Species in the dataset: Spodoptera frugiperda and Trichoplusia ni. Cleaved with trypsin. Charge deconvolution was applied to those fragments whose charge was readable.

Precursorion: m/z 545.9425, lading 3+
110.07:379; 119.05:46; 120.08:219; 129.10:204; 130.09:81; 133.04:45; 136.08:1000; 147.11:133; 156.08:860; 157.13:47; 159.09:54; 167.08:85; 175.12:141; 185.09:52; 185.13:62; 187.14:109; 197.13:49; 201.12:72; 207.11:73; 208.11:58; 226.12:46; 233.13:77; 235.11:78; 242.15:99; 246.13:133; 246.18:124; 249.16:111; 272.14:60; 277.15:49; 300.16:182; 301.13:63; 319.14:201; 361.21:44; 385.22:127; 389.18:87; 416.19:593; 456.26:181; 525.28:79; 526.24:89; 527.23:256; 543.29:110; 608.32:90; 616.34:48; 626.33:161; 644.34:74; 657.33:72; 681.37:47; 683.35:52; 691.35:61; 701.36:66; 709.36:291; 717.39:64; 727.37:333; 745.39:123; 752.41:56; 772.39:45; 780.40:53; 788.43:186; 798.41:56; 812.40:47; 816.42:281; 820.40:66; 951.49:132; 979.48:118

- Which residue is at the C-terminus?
  H, histidine.

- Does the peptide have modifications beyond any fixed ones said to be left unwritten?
  No modification to report.

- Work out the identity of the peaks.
  156.08	y1
319.14	y2
416.19	y3
657.33	y5
820.40	y6
272.14	b2
385.22	b3
456.26	b4
543.29	b5
644.34	b6
745.39	b7
816.42	b8
979.48	b9
301.13	y2-H2O
526.24	y4-H2O
527.23	y4-NH3
525.28	b5-H2O
626.33	b6-H2O
727.37	b7-H2O
798.41	b8-H2O
616.34	a6
717.39	a7
788.43	a8
951.49	a9
157.13	internal-LA-CO
185.13	internal-LA
207.11	internal-AY-CO
226.12	internal-QP
235.11	internal-AY
242.15	internal-LQ
249.16	internal-YL-CO
277.15	internal-YL
300.16	internal-DLA
389.18	internal-QPY
110.07	imm(H)
136.08	imm(Y)

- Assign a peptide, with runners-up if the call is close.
  #1 RDLASTTAYLQPYH [almost certain]

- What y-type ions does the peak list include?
  y1, y2, y3, y5 and y6.

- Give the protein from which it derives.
  Aminopeptidase (LOC118272319, A0A9R0DLI3, Spodoptera frugiperda), residues 936 to 949; it is shared, with other genes numbering 1.

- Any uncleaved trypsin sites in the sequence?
  1 skipped, after R1.